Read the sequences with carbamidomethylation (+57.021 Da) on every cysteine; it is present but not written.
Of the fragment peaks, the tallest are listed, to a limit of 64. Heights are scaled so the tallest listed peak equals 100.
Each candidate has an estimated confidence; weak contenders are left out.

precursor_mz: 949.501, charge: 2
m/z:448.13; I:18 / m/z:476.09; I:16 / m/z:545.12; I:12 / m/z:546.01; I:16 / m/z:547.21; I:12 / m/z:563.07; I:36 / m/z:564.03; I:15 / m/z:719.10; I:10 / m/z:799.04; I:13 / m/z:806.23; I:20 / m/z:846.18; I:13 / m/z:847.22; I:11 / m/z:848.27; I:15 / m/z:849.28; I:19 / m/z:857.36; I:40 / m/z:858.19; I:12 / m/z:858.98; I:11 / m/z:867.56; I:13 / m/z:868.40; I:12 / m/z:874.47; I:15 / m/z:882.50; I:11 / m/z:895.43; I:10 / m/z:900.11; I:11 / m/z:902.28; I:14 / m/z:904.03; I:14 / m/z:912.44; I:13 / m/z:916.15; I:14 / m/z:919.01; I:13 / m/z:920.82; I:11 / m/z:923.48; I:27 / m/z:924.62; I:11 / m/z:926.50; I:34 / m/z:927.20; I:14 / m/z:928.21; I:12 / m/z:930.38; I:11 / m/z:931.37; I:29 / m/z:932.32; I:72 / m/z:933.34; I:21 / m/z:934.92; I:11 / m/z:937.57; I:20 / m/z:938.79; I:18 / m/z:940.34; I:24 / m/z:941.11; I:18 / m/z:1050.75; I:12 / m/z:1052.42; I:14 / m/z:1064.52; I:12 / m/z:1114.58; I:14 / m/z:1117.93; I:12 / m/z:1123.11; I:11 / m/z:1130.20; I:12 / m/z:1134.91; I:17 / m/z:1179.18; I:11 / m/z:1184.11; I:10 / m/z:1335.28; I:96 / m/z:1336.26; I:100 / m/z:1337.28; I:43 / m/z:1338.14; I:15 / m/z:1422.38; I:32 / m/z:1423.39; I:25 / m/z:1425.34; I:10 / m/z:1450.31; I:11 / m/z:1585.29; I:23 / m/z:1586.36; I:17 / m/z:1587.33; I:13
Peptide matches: {"ALQYSPDAVFSTAVTSLK": "fairly high, 90%"}
Mods: none | Elemental formula: C86H136N20O28 | Monoisotopic mass: 1896.9833 Da | Share of listed intensity explained: 24% | Cleavages seen: 7 of 17 | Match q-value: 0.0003 | Precursor neutral mass: 1896.987 Da | Order not fixed by the main ion series: A1-L2, Q3-Y4, P6-A8, V9-F10, T12-V14, T15-K18
Matched peaks: y16²⁺ 857.36, b5 563.07, y14 1422.38, y14 M+1 1423.39, precursor-H2O²⁺ 940.34, y8 806.23, y4 448.13, b5-NH3 546.01, b4 476.09, b5 M+1 564.03, b9-H2O 927.20, y10 1052.42, b8 846.18, b5-H2O 545.12, y7 719.10

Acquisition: Proteins were subjected to digestion with trypsin. MS2 fragmentation method: CID. Fragment tolerance: 0.5 m/z.